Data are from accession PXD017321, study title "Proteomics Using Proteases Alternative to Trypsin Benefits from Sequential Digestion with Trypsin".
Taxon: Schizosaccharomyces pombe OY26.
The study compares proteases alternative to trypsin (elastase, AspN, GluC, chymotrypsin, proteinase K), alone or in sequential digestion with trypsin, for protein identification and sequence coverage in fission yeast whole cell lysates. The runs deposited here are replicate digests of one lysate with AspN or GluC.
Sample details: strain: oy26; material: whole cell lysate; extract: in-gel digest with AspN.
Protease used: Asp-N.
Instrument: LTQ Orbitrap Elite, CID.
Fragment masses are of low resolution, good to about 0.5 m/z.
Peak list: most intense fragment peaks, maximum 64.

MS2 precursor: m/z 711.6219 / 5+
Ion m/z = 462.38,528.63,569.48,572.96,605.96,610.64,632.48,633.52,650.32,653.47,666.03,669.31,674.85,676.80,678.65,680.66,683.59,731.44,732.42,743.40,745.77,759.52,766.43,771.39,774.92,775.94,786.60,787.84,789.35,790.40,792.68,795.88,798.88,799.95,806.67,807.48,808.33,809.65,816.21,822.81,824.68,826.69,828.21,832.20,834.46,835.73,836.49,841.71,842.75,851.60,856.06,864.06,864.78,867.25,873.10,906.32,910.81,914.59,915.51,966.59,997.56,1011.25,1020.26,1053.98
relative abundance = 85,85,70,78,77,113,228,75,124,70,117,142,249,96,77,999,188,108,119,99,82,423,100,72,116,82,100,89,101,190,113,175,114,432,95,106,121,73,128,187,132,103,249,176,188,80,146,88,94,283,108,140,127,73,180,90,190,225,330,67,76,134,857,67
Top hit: DVLKIKETKGFSGIPITENGKLRGKLVGIVTSR
How sure: probable, 90%
Not ruled out: nothing close
Modifications: none; Molecular formula: C159H277N45O46; Precursor error: +0.3 ppm; Share of listed intensity explained: 15%; Bonds covered: 7 of 32; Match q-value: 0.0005; Protein: Inosine-5'-monophosphate dehydrogenase (gua1, O14344); Protein positions: 136-168; Residues the ladder does not order: D1-I5, K6-K9, G10-P15, I16-E18, N19-L26, G28-I29, V30-R33
Interpreted peaks: 462.38 is y_4, 528.63 is b_9(2+), 569.48 is b_5, 632.48 is y_6, 633.52 is y_6 M+1, 731.44 is y_7, 799.95 is y_15(2+), 807.48 is b_15(2+), 864.06 is y_16(2+) or b_16(2+), 914.59 is y_17(2+) or b_17(2+)